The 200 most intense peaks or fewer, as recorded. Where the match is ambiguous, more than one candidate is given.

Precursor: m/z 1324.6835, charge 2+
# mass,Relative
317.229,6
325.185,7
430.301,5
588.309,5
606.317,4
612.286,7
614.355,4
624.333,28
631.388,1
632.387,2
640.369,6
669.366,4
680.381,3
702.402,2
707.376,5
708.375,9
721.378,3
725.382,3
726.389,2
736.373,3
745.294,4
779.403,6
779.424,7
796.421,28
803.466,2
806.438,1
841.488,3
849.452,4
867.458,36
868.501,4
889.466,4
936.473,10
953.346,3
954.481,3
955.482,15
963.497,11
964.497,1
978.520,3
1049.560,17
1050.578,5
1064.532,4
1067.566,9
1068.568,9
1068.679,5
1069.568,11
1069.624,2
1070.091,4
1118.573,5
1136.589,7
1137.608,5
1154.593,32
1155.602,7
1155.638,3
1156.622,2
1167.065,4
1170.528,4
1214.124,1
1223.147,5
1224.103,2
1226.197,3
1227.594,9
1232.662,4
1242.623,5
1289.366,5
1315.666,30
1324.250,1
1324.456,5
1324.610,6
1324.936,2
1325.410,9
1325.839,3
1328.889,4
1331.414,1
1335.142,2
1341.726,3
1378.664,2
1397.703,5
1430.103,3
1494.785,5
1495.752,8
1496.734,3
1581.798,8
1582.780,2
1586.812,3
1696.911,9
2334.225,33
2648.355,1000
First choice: ADQPVLTAASLSPGLYTC(+57.02)TASNILGK (high, 90%)
PTMs: carbamidomethylation on C18
Chemical formula: C115H190N30O39S
Calculated mass: 2647.3527 Da
Error: -0.1 ppm
Residues whose order the peaks leave open: A1-Q3, P4-V5, G14-L15, S21-N22, I23-K26
Annotation: 430.301 y4 | 606.317 b6-H2O | 614.355 y6-NH3 | 624.333 b6 | 631.388 y6 | 702.402 y7 | 707.376 b7-H2O | 725.382 b7 | 726.389 b7 isotope | 779.403 b8-NH3 | 796.421 b8 | 803.466 y8 | 849.452 b9-H2O | 867.458 b9 | 936.473 b10-H2O | 954.481 b10 | 963.497 y9 | 964.497 y9 isotope | 1049.560 b11-H2O | 1064.532 y10 | 1067.566 b11 | 1068.568 b11 isotope | 1069.568 y21^2+ | 1136.589 b12-H2O | 1154.593 b12 | 1155.602 b12 isotope | 1223.147 y24-NH3^2+ | 1227.594 y11 | 1315.666 precursor-H2O^2+ | 1397.703 y13 | 1494.785 y14 | 1581.798 y15 | 2334.225 y23 | 2648.355 precursor

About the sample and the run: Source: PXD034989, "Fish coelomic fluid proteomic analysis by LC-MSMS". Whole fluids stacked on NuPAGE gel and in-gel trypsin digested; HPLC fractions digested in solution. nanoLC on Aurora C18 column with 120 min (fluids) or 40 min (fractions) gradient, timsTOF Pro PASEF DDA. Proteolytic enzyme: trypsin. The instrument in this experiment was timsTOF Pro.